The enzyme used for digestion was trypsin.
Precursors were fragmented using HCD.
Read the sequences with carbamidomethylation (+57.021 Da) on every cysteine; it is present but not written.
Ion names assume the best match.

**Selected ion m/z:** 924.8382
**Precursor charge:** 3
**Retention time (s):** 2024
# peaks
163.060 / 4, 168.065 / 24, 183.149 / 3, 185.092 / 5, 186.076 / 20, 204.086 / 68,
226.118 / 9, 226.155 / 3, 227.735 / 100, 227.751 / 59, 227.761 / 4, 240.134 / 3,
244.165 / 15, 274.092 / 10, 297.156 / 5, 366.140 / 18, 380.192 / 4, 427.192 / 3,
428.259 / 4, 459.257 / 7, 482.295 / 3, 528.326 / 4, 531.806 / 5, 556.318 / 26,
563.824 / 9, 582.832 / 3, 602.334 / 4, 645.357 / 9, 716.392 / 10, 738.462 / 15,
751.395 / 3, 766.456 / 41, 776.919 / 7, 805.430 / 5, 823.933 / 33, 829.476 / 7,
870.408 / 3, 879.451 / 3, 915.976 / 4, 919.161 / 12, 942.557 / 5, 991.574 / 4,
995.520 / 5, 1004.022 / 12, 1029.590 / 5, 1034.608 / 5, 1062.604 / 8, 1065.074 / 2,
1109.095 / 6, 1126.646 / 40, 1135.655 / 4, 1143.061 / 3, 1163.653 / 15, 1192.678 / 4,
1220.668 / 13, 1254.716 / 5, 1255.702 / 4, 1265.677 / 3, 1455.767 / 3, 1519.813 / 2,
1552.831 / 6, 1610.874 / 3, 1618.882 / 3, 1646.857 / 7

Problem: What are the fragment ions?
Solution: {"y2": 244.165, "y4": 459.257, "y6": 645.357, "y7": 716.392, "y8": 829.476, "y9": 942.557, "y10": 1029.590, "y11": 1126.646, "y11++": 563.824, "y14": 1455.767, "y15": 1552.831, "y15++": 776.919, "y16++": 805.430, "y20++": 1004.022, "y22++": 1109.095, "b4": 428.259, "b5": 556.318, "b7": 766.456, "b9": 991.574, "b10": 1062.604, "b10++": 531.806, "b11": 1163.653, "b12": 1220.668, "b16": 1646.857, "b16++": 823.933, "b18++": 915.976, "y2-H2O": 226.155, "y20-NH3++": 995.520, "b15-NH3++": 751.395, "a5": 528.326, "a7": 738.462, "a10": 1034.608, "a11": 1135.655, "a12": 1192.678, "precursor-NH3+++": 919.161, "internal PS": 185.092, "internal QP": 226.118, "internal PQA": 297.156, "internal PSNQ": 427.192, "internal PSLLA": 482.295}

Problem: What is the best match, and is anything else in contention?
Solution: RATVQPLPQATGPSNQPSLLASVSQPK
Reliability: 99%